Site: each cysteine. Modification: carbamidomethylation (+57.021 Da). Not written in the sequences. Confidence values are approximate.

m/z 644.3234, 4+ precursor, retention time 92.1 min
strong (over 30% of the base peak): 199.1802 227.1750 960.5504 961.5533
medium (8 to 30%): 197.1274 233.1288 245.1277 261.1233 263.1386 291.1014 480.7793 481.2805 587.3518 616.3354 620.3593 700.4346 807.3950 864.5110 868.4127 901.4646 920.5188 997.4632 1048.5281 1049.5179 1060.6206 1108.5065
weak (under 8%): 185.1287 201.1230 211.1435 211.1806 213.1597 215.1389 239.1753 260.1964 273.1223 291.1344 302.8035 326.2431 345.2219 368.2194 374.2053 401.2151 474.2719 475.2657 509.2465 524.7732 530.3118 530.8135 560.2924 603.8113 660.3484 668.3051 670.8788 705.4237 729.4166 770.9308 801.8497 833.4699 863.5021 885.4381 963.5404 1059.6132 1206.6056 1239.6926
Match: [Delta:H(2)C(2)]-VASILHDDCAFLSAFGDLSKPER (doubtful, 35%); else anything else (leaning, 65%)
Observed mass: 2573.264 Da
Annotation:
901.4646 → y_8
1048.5281 → y_9
616.3354 → y_5
1108.5065 → b_10
197.1274 → b_2
603.8113 → y_11++
401.2151 → y_3
524.7732 → y_9++
729.4166 → y_6
1206.6056 → y_11
560.2924 → y_10++
660.3484 → y_12++

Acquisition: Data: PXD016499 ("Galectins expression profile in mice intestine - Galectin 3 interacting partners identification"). This one is from Mus musculus. The sample: strain: C57BL/6; material: jejunum enterocytes. The sample was digested using trypsin. The spectra were recorded with HCD fragmentation.